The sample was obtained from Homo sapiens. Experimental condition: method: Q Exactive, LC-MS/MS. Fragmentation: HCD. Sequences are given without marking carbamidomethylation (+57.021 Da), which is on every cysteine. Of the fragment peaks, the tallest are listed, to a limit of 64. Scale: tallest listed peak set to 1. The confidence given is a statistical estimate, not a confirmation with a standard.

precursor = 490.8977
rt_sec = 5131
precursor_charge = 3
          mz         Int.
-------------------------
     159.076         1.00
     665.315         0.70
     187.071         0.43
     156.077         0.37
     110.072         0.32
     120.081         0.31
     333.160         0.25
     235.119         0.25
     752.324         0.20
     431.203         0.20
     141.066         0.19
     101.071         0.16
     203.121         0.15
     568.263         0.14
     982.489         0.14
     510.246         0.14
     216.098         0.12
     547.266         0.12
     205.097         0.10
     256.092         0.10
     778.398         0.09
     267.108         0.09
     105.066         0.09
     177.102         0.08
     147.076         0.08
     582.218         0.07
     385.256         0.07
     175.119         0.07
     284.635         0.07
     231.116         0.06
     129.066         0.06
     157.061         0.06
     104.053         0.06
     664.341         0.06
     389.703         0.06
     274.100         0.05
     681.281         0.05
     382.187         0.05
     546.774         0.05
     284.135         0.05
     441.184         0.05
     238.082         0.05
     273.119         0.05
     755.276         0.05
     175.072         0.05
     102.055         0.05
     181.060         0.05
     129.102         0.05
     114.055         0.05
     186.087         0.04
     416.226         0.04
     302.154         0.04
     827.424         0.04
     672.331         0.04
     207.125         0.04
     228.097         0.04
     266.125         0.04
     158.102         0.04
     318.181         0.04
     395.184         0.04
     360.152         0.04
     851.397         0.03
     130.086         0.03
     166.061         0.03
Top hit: DASSQGFLPHFQH - 0.99
Mods: none
Formula: C66H91N19O20
Precursor error: +1.7 ppm
Intensity explained: 75%
Bond coverage: 9 of 12
Protein's organism: Homo sapiens
Precursor neutral mass: 1469.671 Da
Order not fixed by the main ion series: D1-A2, S4-Q5, G6-F7
Matched peaks:
imm Q	101.071
imm H	110.072
imm F	120.081
SS-CO internal	147.076
y1	156.077
SS-H2O internal	157.061
a2	159.076
SS internal	175.072
GF-CO internal	177.102
QG internal	186.087
b2	187.071
GF internal	205.097
PH-CO internal	207.125
SQ internal	216.098
PH internal	235.119
b3-H2O	256.092
y2-H2O	266.125
y2-NH3	267.108
SQG internal	273.119
b3	274.100
y2	284.135
y4^2	284.635
GFL internal	318.181
y5^2	333.160
SSQG internal	360.152
PHF internal	382.187
y6^2	389.703
y3	431.203
PHFQ internal	510.246
y9-NH3^2	547.266
y4	568.263
y5	665.315
y6	778.398
y8	982.489